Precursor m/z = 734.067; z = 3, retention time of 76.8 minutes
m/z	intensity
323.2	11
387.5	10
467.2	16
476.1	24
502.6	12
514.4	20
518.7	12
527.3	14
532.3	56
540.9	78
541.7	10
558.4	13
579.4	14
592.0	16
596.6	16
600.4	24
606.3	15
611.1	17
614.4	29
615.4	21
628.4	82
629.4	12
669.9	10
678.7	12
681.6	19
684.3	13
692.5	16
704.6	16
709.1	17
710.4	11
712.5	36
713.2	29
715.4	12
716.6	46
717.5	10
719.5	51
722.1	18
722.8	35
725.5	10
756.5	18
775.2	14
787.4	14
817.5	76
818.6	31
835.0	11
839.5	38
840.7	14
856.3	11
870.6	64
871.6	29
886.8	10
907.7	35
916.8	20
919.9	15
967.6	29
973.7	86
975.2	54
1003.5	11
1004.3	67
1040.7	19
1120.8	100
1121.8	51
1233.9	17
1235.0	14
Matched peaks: {"323.2": "a3", "387.5": "y3", "514.4": "b4", "540.9": "b9²⁺", "600.4": "a5", "614.4": "b10²⁺", "628.4": "b5", "629.4": "b5 iso1", "681.6": "y12²⁺", "692.5": "b12²⁺", "716.6": "y6", "717.5": "y6 iso1", "725.5": "b6", "787.4": "y14²⁺", "817.5": "y7", "818.6": "y7 iso1", "839.5": "b7", "840.7": "b7 iso1", "907.7": "b16²⁺", "916.8": "y8 or y16-H2O²⁺", "967.6": "b8", "973.7": "y9", "975.2": "y17²⁺", "1120.8": "y10", "1121.8": "y10 iso1", "1233.9": "y11", "1235.0": "y11 iso1"}
Top candidate: (cam)-HGVYNPNKIFGVTTLDIVR (prob. 55%); or H(cam)GVYNPNKIFGVTTLDIVR (prob. 35%)
Protein: Malate dehydrogenase, mitochondrial (Mdh2, P08249)
Location: 158-176
Species: Mus musculus
Measured neutral mass: 2199.179 Da

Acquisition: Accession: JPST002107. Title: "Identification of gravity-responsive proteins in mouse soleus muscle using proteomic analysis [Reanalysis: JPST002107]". The specimen is from Mus musculus. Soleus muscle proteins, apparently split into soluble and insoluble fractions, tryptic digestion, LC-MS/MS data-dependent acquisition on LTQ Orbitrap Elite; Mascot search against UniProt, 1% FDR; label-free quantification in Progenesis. Digest: trypsin. The instrument was LTQ Orbitrap Elite, and the fragmentation method was CID. Fragment masses are of low resolution, good to about 0.5 m/z.